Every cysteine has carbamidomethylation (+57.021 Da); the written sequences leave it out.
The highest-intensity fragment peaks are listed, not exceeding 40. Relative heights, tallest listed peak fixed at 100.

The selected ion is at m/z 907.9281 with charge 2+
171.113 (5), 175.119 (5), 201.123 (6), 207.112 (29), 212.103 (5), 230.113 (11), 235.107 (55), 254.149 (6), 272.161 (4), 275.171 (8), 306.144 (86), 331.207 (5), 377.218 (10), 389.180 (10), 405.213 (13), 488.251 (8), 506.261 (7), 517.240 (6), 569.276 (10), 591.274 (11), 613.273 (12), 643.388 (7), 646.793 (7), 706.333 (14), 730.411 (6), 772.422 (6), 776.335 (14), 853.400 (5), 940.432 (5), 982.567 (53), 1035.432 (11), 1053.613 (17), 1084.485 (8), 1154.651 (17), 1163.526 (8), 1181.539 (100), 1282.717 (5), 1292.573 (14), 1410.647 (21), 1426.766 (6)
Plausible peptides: {"SFAVTQPGSSFHYMGAK": "near certain"}
Modified residues: none; Precursor mass error: -2.3 ppm; Intensity explained: 75%; Cleavages seen: 11 of 16; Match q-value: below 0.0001; Species: Ruegeria pomeroyi; Order taken from the database: S1-F2, G8-S9, Y13-M14, G15-K17
Annotation: 275.171 [y3], 569.276 [y5], 706.333 [y6], 853.400 [y7], 940.432 [y8], 1084.485 [y10], 1181.539 [y11], 591.274 [y11^2+], 1410.647 [y13], 235.107 [b2], 306.144 [b3], 405.213 [b4], 506.261 [b5], 201.123 [y2-17], 389.180 [y4-17], 1163.526 [y11-18], 1292.573 [y12-17], 646.793 [y12-17^2+], 488.251 [b5-18], 207.112 [a2], 377.218 [a4], 171.113 [int. AV], 212.103 [int. TQ-18], 230.113 [int. TQ], 254.149 [int. AVT-18], 272.161 [int. AVT], 613.273 [int. PGSSFH]
Looks chimeric with: ATDTGSQTAPLEAQLGVR, charge 2, m/z 907.96; its peaks: 175.119 [y1], 331.207 [y3], 643.388 [y6], 982.567 [y9], 1154.651 [y11], 1282.717 [y12], 1426.766 [y14]

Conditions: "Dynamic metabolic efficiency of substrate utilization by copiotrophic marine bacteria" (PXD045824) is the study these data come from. Species listed for the study: Alteromonas macleodii and Ruegeria pomeroyi DSS-3. Recorded for this sample: strain: DSS-3; material: cells; medium: glucose + acetate. Peptides were produced with trypsin as the protease. Which instrument? Orbitrap Fusion.